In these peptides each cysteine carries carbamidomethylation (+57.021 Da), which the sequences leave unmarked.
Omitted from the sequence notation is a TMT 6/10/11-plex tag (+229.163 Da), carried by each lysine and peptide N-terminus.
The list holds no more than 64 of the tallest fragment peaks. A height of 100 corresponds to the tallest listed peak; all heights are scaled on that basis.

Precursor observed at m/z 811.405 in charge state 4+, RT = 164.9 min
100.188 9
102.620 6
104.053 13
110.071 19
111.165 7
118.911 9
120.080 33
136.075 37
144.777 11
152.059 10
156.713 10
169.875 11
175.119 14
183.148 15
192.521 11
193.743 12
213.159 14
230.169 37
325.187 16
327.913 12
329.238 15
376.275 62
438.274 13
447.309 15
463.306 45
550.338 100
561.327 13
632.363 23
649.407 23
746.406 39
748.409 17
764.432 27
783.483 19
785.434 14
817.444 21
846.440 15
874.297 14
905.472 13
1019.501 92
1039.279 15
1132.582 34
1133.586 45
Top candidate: LMSANASDLPLNIECFMNDLDVSSK
How sure: very likely, 90%
Modifications: only the fixed ones
Chemical formula: C133[13C]8H230N32[15N]2O46S3
Matched intensity: 64%
Bond coverage: 11 of 24
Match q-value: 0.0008
From protein: Heat shock protein family A (Hsp70) member 4 like (HSPA4L, A0ABI7XGG8)
Protein positions: 406-430
Taxon: Felis catus
Neutral mass: 3241.591 Da
Order not shown by the fragments: L1-S3, S7-D8, P10-L20
Fragment annotation:
ion	m/z
immonium M	104.053
immonium F	120.080
tag ion	230.169
int(PLN)	325.187
y1	376.275
y2	463.306
y3	550.338
b3	561.327
b4	632.363
y4	649.407
b5	746.406
y5	764.432
b6	817.444
b8	1019.501
b9	1132.582
b9 isotope	1133.586

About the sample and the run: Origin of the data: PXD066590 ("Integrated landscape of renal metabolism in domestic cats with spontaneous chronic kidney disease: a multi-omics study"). The biological material was derived from Felis catus. Recorded for this sample: material: kidney cortex. Protein cleavage by trypsin. The experiment used Orbitrap Fusion Lumos as its mass spectrometer.